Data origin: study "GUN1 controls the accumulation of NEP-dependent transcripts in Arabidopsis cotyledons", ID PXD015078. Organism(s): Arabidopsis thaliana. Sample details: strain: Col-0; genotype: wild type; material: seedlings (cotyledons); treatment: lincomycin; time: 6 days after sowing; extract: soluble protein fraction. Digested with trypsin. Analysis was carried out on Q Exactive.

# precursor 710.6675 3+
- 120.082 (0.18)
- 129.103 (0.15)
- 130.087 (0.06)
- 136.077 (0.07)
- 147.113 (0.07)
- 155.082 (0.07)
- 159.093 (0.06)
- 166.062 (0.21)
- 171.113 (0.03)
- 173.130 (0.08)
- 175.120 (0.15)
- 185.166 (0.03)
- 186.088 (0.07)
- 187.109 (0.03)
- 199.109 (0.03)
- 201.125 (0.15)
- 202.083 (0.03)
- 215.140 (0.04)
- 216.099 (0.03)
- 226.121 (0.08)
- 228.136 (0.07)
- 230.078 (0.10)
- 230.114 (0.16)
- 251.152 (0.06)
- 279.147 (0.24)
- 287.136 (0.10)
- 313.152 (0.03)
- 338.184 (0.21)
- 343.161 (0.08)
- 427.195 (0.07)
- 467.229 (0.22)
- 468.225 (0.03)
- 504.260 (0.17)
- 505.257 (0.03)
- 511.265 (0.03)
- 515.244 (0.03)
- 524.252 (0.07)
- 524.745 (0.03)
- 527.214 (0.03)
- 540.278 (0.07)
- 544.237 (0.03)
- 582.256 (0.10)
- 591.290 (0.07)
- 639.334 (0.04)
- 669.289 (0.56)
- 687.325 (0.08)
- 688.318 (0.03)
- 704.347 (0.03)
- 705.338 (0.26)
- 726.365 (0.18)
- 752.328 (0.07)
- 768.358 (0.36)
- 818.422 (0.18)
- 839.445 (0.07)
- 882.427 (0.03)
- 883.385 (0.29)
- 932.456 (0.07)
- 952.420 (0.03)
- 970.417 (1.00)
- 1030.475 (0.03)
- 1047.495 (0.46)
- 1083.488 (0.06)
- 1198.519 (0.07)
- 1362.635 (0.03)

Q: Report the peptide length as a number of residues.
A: A total of 18 residues.

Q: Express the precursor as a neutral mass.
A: 2128.981 Da, calculated as (m/z − 1.00728) × 3.

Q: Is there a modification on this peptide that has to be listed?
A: Yes, formylation on the N-terminus.

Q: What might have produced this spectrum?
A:
1) (+27.99)-HLPQSNLNDISDVSDEYR (0.85)
2) something unlisted (0.15)

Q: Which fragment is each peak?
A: 136.077 [immonium Y]; 166.062 [b1]; 173.130 [IS-CO internal]; 175.120 [y1]; 187.109 [VS internal]; 201.125 [IS internal]; 202.083 [SN internal]; 216.099 [QS internal]; 226.121 [PQ internal]; 228.136 [NL internal]; 230.078 [ND internal]; 251.152 [a2]; 279.147 [b2]; 313.152 [PQS internal]; 338.184 [y2]; 343.161 [LND internal]; 427.195 [PQSN internal]; 467.229 [y3]; 504.260 [b4]; 515.244 [b9-H2O 2+]; 524.252 [b9 2+]; 540.278 [PQSNL internal]; 582.256 [y4]; 591.290 [b5]; 669.289 [y5]; 687.325 [b6-H2O]; 705.338 [b6]; 768.358 [y6]; 818.422 [b7]; 883.385 [y7]; 932.456 [b8]; 970.417 [y8]; 1030.475 [b9-NH3]; 1047.495 [b9]; 1198.519 [y10]; 1362.635 [b12]

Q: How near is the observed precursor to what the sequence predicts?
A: +6.8 ppm, based on a calculated m/z of 710.6627.

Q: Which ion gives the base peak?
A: m/z: 970.417 | Ion: y8 | Description: the last 8 residues (SDVSDEYR), charge 1+

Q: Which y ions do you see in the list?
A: y1, y2, y3, y4, y5, y6, y7, y8 and y10.

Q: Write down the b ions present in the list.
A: b1, b2, b4, b5, b6, b7, b8, b9 and b12.